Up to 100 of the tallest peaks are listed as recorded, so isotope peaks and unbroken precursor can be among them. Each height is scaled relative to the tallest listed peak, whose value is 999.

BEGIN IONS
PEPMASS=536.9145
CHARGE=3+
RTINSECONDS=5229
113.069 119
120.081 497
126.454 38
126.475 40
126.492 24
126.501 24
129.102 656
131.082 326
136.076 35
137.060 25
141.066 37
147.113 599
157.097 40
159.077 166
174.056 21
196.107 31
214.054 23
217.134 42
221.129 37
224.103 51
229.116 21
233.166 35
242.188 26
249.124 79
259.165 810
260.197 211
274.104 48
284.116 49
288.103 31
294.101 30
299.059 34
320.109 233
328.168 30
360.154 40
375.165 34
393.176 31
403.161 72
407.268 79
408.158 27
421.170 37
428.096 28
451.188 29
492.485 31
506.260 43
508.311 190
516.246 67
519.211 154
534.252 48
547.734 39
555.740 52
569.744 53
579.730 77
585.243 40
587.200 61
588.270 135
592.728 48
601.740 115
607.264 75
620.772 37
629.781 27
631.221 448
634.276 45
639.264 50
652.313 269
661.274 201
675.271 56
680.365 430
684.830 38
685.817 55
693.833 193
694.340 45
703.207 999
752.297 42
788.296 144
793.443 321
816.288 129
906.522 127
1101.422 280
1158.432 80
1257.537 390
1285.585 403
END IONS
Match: GTM[+15.9949]PFDILGDTFLK plus a calcium ion in place of two protons (+37.947 Da), site not determined
Reliability: 90%
From protein: Peptidase A1 domain-containing protein (SMACR_07843, A0A8S8ZLD4)
Position in protein: 414-427
Peak labels:
- 120.08: F immonium
- 129.10: y1-H2O
- 131.08: a2
- 141.07: b2-H2O
- 147.11: y1
- 159.08: b2
- 221.13: int TF-CO
- 242.19: y2-H2O
- 249.12: int TF
- 260.20: y2
- 274.10: int GDT
- 288.10: b3-H2O
- 403.16: b4
- 407.27: y3
- 421.17: int GDTF
- 508.31: y4
- 652.31: y11++
- 680.37: y6
- 703.21: b6
- 752.30: b7-CH4SO
- 788.30: a7
- 793.44: y7
- 816.29: b7
- 906.52: y8
- 1101.42: b10

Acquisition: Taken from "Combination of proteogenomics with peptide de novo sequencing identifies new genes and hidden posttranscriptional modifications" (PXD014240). Species: Sordaria macrospora. Experimental condition: strain: R19027 (wild type); genotype: wild type; genome: PRJNA391581; material: mycelium; time: 7 days; medium: BMM liquid medium; method: trypsin digestion, pH 8. Protease used: trypsin.